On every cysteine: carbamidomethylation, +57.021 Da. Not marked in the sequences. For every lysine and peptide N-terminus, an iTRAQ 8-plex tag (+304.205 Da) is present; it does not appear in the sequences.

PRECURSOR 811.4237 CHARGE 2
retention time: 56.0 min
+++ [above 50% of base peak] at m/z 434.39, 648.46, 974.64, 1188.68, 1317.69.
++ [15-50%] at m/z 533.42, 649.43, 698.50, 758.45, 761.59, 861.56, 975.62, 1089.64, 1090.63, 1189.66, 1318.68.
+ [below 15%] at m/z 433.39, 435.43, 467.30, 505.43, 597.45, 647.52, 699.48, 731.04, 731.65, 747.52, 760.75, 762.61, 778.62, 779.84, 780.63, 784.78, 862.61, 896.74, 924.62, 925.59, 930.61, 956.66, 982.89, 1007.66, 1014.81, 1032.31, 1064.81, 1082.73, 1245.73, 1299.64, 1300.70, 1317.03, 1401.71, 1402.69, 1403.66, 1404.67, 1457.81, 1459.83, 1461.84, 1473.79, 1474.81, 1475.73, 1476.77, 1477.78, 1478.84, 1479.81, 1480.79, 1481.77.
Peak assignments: y(5) = 597.45; y(6) = 698.50; y(7) = 861.56; y(8) = 974.64; y(9) = 1089.64; y(10) = 1188.68; b(1) = 434.39; b(2) = 533.42; b(3) = 648.46; b(4) = 761.59; b(5) = 924.62; b(7) = 1082.73; b(8) = 1245.73; y(8)-H2O = 956.66; b(6)-H2O = 1007.66; b(7)-H2O = 1064.81; a(2) = 505.43; b(1)+i = 435.43; b(3)+i = 649.43; y(6)+i = 699.48; b(4)+i = 762.61; y(7)+i = 862.61; b(5)+i = 925.59; y(8)+i = 975.62; y(9)+i = 1090.63; y(10)+i = 1189.66
Candidate: EVDLYTGYTTR
Probability correct: 99%
Theoretical neutral mass: 1620.8302 Da
Error: +1.6 ppm
Bonds covered: 8 of 10
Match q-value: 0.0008
Stretches of unproven order: T9-R11

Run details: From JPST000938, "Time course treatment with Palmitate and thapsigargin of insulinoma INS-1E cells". Organism: Rattus rattus. The sample: material: INS-1E insulinoma cells; strain: INS-1E. The protease here was trypsin. Mass spectrometer LTQ Orbitrap Velos, fragmentation CID. Fragment tolerance: 0.5 m/z.